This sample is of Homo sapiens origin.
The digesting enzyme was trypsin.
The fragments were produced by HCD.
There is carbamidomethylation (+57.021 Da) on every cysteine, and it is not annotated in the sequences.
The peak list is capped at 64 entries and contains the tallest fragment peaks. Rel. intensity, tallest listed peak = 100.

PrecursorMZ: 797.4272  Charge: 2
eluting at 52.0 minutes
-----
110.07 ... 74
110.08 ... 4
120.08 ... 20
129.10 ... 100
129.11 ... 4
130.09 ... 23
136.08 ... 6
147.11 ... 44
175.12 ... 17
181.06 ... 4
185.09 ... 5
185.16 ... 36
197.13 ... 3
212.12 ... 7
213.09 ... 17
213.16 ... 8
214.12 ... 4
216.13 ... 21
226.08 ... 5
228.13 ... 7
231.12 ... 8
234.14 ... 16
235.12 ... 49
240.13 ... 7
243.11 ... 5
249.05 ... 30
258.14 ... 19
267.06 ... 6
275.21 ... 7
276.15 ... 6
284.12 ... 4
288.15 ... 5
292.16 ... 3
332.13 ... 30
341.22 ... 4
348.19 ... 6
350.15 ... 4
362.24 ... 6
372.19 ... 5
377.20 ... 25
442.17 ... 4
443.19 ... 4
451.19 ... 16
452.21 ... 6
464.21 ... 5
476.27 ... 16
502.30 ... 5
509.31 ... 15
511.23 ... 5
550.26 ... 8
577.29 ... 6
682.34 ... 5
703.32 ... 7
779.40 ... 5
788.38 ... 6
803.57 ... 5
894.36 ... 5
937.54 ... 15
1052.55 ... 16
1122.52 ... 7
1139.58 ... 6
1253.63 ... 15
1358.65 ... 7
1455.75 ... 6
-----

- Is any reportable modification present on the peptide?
  Yes (deamidation on N6).

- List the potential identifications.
  IVQNSN(+0.98)GYKIVTEK - 99%

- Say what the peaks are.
  y1 = 147.11; y2 = 276.15; y3 = 377.20; y4 = 476.27; y9 = 1052.55; y10 = 1139.58; y11 = 1253.63; b2 = 213.16; b3 = 341.22; y1-H2O = 129.10; y1-NH3 = 130.09; y2-H2O = 258.14; y12-H2O^2 = 682.34; a2 = 185.16; int(N(+0.98)GYK) = 464.21; Imm-Y = 136.08